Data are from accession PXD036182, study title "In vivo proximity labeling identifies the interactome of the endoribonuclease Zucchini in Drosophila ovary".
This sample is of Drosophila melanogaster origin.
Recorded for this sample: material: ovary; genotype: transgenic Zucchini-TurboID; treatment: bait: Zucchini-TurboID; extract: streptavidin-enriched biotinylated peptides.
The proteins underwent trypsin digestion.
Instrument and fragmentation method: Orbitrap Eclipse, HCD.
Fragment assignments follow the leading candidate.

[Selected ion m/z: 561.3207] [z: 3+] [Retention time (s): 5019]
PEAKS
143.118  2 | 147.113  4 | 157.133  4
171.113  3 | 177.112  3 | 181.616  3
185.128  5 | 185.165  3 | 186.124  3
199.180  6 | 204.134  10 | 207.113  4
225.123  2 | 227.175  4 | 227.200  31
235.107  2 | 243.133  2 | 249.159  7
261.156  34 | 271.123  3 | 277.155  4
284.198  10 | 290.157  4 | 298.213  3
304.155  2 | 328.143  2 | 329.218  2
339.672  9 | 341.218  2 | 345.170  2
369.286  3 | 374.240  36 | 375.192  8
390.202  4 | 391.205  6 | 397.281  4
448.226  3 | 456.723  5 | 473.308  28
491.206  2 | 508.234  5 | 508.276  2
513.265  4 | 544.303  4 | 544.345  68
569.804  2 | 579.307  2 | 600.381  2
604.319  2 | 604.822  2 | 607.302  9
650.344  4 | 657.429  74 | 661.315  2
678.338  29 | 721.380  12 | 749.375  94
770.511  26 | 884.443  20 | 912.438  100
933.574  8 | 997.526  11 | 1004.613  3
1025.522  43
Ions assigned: y1 +K at 147.113, y2 +G at 204.134, y3 +G at 261.156, y4 +L at 374.240, y5 +V at 473.308, y6 +A at 544.345, y7 +L at 657.429, y7 2+ at 329.218, y8 +L at 770.511, y9 +Y at 933.574, y10 +A at 1004.613, b2 +[Carbamidomethyl]-MR at 345.170, b3 +Y at 508.234, b4 +V at 607.302, b4 2+ at 304.155, b5 +A at 678.338, b5 2+ at 339.672, b6 +A at 749.375, b6 2+ at 375.192, b7 +Y at 912.438, b7 2+ at 456.723, b8 +L at 1025.522, b8 2+ at 513.265, b9 2+ +L at 569.804, y2-H2O at 186.124, b2-NH3 at 328.143, b3-NH3 at 491.206, b5-NH3 at 661.315, a4 at 579.307, a5 at 650.344, a6 at 721.380, a7 at 884.443, a8 at 997.526, internal VA-CO at 143.118, internal LA-CO at 157.133, internal VA at 171.113, internal LA at 185.128, internal LL-CO at 199.180, internal AY-CO at 207.113, internal LL at 227.175, internal AY at 235.107, internal YL-CO at 249.159, internal YL at 277.155, internal LAV at 284.198, internal LLA at 298.213, internal AVLG at 341.218, internal LLAV at 397.281
Shortlist:
1. [Carbamidomethyl]-MRYVAAYLLAVLGGK (moderate)